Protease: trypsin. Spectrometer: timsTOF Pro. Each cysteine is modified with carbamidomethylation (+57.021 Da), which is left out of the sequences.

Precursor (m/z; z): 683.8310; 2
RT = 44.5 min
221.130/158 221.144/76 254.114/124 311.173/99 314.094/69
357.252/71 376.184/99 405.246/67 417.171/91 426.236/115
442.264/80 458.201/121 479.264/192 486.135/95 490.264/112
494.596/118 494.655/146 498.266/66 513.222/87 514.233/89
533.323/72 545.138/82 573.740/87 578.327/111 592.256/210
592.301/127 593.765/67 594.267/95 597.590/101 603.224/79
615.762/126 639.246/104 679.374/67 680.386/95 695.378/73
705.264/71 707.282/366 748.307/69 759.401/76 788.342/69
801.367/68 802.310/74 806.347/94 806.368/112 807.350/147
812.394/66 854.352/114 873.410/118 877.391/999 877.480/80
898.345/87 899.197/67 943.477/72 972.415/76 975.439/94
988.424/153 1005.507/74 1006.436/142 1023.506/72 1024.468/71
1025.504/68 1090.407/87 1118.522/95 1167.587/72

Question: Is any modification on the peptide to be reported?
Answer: No, there is none to report.

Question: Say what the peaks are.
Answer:
a2 221.130
y4 376.184
b4 490.264
y6 592.256
y7 707.282
y8-H2O 788.342
y8 806.347
y9 877.391
y10-NH3 988.424
y11 1118.522

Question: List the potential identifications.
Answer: TFLQAVDTDGDGK
Conf.: 0.99
Runners-up: none